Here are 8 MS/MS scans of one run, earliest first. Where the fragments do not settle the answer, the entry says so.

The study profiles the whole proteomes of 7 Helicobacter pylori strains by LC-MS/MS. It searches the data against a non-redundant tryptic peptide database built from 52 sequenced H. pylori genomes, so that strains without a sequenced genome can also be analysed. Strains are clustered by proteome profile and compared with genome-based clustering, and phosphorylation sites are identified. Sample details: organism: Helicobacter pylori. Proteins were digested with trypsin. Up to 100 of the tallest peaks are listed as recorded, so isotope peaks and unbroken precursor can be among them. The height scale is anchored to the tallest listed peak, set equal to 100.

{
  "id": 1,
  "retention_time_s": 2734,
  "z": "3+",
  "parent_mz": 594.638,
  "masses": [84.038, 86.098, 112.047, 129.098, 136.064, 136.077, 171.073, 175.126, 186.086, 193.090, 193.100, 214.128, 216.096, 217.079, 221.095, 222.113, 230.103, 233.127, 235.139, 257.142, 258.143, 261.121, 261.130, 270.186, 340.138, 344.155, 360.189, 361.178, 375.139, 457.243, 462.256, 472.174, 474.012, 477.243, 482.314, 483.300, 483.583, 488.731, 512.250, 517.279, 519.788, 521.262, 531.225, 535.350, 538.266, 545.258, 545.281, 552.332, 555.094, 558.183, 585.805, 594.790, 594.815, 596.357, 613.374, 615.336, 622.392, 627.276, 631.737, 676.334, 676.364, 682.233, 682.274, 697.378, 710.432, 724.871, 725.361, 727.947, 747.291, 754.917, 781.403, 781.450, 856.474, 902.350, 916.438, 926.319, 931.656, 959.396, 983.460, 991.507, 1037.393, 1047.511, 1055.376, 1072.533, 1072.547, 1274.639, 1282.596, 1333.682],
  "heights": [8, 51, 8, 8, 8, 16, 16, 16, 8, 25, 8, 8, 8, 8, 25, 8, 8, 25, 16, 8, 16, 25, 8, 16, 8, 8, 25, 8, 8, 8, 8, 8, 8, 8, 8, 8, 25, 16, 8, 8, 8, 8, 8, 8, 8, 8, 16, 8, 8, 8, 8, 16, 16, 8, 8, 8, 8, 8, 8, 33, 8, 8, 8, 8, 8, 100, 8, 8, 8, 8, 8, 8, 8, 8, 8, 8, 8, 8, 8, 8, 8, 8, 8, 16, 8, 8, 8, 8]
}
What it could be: {"GYIPYVIENTDRGER": "confident, 99%"}
Bond coverage: 7 of 14
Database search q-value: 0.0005
From protein: ATP-dependent Clp protease proteolytic subunit (clpP, P56156)
Taxon: Helicobacter pylori
Residues whose order the peaks leave open: G1-Y2, Y5-V6, E8-D11, G13-R15
Fragment annotation:
  724.87 y12++
  86.10 imm. L/I
  676.33 y11++
  221.10 b2
  360.19 PYV internal
  136.08 imm. Y
  488.73 y8++
  193.10 a2
  344.16 y3-NH3
  361.18 y3
  517.28 y4
  545.26 y9++
  585.81 y10-H2O++
  781.40 y13++

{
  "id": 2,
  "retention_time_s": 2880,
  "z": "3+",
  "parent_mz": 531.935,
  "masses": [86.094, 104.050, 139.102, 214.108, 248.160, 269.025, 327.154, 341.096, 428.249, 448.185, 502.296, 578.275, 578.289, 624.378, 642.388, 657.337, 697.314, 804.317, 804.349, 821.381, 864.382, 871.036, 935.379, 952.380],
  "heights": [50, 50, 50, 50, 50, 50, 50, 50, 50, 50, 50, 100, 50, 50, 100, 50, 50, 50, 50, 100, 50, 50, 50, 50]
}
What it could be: {"VNITTLMNESENTK": "fairly confident, 90%"}
Bond coverage: 4 of 13
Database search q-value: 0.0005
From protein: Sensor histidine kinase CheAY (cheAY, O25153)
Taxon: Helicobacter pylori
Residues whose order the peaks leave open: V1-T4, T5-L6, M7-E9, S10-N12, T13-K14
Fragment annotation:
  578.28 y5
  642.39 b6
  86.09 imm. L/I
  248.16 y2
  428.25 b4
  624.38 b6-H2O
  804.35 y7-NH3
  935.38 y8-NH3

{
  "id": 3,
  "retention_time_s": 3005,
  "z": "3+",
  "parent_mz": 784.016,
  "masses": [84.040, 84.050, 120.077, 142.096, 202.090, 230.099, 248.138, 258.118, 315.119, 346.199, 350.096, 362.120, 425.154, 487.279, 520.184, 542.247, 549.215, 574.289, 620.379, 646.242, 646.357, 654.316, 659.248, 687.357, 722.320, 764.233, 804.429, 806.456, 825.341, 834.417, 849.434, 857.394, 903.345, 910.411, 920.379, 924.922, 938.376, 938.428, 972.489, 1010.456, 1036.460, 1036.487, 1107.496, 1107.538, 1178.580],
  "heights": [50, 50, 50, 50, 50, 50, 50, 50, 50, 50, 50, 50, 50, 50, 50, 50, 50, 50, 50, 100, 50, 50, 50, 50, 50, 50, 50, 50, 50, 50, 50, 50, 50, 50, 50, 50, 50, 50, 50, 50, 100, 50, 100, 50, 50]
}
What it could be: {"NSC(+57.02)ATFGAEFSAASDM(+15.99)INNAQK": "fairly confident, 90%"}
Bond coverage: 6 of 21
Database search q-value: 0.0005
Residues whose order the peaks leave open: N1-C3, A4-E9, F10-A12, S14-D15, M16-I17, N18-K22
Fragment annotation:
  1036.46 y9
  1107.50 y10
  362.12 b3
  574.29 y5
  834.42 y7
  938.38 b9

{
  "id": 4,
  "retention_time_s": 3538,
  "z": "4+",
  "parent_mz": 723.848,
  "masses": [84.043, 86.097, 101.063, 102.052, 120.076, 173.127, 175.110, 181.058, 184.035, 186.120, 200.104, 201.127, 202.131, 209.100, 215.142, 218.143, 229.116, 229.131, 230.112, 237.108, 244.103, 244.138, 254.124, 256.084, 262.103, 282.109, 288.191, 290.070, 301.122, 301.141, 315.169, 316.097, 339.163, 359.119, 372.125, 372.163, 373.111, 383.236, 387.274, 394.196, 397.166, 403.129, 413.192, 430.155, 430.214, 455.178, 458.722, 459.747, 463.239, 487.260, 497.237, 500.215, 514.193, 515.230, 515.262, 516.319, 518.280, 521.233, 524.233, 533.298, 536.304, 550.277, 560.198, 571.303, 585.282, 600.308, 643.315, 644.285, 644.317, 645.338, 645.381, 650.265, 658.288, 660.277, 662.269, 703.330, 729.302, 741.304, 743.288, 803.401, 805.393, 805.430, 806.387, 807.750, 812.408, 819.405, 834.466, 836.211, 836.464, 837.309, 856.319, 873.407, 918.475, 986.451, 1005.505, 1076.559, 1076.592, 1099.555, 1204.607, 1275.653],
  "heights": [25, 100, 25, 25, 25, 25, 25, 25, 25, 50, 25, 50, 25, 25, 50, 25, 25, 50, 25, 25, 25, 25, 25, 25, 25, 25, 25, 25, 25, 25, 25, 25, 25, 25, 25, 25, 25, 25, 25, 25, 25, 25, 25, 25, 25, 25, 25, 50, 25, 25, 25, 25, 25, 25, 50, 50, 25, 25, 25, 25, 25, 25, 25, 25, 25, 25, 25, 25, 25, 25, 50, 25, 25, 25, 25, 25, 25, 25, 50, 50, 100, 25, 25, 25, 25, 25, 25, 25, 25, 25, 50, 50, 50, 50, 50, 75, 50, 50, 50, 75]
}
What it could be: {"ITDNAENDILEC(+57.02)TQAQASLC(+57.02)EEVIR": "fairly confident, 90%"}
Bond coverage: 12 of 24
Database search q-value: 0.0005
Residues whose order the peaks leave open: I1-T2, D3-E6, N7-I9, E11-Q14, C20-E21, V23-R25
Fragment annotation:
  86.10 imm. L/I
  805.39 y6
  1076.56 y9
  1275.65 y11
  215.14 b2
  459.75 y7++
  516.32 y4
  856.32 b8-NH3
  918.48 y7
  986.45 b9
  1005.51 y8
  1099.56 b10
  1204.61 y10
  387.27 y3
  394.20 y6-H2O++
  497.24 b5-H2O
  644.29 b6
  741.30 b7-NH3

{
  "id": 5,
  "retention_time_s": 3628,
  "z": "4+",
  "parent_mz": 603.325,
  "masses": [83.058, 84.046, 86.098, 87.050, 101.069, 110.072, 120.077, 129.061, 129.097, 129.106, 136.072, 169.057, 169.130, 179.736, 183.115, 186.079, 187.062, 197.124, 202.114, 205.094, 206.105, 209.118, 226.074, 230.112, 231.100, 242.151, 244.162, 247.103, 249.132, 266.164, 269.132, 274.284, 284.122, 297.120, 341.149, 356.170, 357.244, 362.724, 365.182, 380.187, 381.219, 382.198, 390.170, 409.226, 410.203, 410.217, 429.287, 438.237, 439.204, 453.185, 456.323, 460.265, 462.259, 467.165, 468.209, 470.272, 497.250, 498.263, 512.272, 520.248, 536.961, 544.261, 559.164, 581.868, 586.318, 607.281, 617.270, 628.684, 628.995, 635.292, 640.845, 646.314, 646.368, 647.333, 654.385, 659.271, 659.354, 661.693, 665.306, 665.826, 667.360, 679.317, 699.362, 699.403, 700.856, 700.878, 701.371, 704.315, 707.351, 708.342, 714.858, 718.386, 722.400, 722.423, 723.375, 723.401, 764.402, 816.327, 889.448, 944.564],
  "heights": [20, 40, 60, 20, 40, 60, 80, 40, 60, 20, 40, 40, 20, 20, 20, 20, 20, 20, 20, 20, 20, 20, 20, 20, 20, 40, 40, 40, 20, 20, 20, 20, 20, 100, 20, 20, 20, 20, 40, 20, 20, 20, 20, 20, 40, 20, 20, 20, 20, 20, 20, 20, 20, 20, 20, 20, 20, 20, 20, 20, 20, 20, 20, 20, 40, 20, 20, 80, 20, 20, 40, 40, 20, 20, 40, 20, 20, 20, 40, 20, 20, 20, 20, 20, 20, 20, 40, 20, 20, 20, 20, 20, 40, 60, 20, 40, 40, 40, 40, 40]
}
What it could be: {"EGQIVGFAHGFSVHFNQVVLPK": "tentative, 45%", "EGQIVGFAHGFSVHFNQVVIPK": "tentative, 45%"}
These differ only by I and L, which have the same mass.
Fragment annotation, assuming the first:
  297.12 b3-H2O
  86.10 imm. L/I
  110.07 imm. H
  84.05 imm. E-H2O
  244.16 y2
  410.20 b4-H2O
  944.56 y8
  357.24 y3
  456.32 y4
  536.96 y14+++
  607.28 b12-NH3++
  661.69 y18+++

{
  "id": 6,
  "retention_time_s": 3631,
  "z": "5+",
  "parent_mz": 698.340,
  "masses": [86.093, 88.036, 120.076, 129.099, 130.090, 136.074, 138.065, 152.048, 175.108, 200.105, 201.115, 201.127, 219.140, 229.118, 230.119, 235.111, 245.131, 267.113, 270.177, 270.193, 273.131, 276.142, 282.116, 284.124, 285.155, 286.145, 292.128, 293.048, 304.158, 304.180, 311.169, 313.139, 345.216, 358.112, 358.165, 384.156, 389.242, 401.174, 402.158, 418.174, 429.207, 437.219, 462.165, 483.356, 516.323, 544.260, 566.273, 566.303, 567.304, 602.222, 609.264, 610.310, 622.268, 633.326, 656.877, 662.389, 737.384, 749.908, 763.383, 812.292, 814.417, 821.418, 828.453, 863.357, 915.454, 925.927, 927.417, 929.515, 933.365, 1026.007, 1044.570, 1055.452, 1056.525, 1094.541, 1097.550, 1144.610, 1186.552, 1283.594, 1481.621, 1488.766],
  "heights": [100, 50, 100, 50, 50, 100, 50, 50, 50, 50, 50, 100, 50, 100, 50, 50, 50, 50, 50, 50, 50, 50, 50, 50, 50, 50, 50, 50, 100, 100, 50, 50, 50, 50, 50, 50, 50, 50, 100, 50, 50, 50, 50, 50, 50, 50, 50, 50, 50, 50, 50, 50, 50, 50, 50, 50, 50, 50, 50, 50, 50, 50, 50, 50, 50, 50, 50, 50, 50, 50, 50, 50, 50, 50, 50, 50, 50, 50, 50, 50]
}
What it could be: no confident match

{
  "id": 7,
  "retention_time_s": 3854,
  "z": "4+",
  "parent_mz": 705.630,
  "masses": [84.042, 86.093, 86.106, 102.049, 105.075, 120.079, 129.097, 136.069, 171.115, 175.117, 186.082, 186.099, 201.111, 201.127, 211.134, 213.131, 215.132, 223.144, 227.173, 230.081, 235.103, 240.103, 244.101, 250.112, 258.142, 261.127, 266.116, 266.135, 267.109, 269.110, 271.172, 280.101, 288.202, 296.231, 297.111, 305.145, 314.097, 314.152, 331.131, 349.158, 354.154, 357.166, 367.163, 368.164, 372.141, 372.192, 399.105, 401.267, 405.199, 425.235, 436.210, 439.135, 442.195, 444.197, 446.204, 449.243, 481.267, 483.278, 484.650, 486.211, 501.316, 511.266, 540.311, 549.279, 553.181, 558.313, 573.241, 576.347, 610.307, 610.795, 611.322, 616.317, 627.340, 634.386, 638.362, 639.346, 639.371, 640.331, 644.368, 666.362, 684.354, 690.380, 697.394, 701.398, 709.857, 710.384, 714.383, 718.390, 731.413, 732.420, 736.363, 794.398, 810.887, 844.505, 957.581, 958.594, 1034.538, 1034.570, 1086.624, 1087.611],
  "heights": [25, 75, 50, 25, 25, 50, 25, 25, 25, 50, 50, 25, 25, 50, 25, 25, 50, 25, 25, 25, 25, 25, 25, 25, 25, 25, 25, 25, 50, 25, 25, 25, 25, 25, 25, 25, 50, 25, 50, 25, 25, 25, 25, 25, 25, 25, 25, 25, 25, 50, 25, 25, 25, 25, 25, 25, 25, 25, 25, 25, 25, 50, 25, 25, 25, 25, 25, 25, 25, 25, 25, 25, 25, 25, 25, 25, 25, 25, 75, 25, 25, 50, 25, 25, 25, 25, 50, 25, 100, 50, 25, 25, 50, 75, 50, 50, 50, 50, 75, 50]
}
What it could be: {"IM(+15.99)IHQPLGGAQGQASDIEIISNEILR": "confident, 99%"}
Bond coverage: 14 of 25
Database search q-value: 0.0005
From protein: ATP-dependent Clp protease proteolytic subunit (clpP, P56156)
Taxon: Helicobacter pylori
Residues whose order the peaks leave open: I1-M2, I3-H4, Q5-L7, G8-A10, Q11-G12, Q13-A14, S15-D16, N22-I24
Fragment annotation:
  731.41 y6
  86.09 imm. L/I
  644.37 y5
  844.51 y7
  1086.62 y9
  175.12 y1
  425.24 b7++
  511.27 b4
  714.38 y6-NH3
  732.42 y6 13C
  810.89 b16++
  957.58 y8
  1034.54 b10
  261.13 b2
  271.17 y2-NH3
  288.20 y2
  610.31 b12++
  627.34 y5-NH3
  709.86 b14++

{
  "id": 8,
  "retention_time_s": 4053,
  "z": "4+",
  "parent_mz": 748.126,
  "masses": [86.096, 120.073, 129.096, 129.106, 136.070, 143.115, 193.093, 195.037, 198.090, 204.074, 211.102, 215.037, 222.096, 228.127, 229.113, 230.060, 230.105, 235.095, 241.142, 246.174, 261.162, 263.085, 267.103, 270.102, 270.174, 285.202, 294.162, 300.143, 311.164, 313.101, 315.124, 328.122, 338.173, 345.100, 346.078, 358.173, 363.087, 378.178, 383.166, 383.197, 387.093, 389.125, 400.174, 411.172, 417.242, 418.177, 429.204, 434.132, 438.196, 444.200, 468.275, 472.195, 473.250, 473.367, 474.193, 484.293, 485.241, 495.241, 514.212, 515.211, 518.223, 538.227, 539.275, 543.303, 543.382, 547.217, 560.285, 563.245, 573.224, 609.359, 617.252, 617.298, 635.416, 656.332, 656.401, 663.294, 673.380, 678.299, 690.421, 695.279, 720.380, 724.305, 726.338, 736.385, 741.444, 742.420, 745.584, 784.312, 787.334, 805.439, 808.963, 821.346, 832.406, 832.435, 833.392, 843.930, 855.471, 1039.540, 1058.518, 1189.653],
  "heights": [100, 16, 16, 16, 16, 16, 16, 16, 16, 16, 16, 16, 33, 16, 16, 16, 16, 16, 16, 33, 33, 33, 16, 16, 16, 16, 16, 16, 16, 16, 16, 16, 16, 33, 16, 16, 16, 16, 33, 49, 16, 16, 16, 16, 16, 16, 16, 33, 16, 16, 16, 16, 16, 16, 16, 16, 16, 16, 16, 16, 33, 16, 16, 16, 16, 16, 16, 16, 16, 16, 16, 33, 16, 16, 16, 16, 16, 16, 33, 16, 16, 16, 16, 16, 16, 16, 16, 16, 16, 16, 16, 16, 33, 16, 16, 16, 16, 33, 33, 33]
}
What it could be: {"LLGETLGYDNIAC(+57.02)SDIGGTSFDM(+15.99)ALIVK": "tentative, 60%"}
Fragment annotation:
  86.10 imm. L/I
  690.42 y6
  1039.54 y9
  1058.52 b10-H2O
  543.38 y5
  609.36 b6-H2O
  805.44 y7